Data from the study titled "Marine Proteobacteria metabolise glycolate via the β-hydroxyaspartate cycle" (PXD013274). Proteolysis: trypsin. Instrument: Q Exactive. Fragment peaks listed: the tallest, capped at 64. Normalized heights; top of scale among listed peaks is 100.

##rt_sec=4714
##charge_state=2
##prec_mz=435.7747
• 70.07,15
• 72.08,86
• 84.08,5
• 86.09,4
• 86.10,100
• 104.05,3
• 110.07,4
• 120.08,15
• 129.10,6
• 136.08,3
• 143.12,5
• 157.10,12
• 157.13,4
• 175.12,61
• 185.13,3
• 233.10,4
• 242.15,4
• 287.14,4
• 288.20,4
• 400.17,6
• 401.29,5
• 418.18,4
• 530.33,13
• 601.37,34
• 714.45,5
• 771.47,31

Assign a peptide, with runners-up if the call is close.
* VGLAELLR (0.99)

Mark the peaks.
72.08 -> imm(V), 86.10 -> imm(L/I), 129.10 -> a2, 157.10 -> b2, 157.13 -> int LA-CO, 175.12 -> y1, 185.13 -> int LA, 242.15 -> int GLA, 288.20 -> y2, 401.29 -> y3, 530.33 -> y4, 601.37 -> y5, 714.45 -> y6, 771.47 -> y7

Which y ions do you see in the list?
y1, y2, y3, y4, y5, y6 and y7.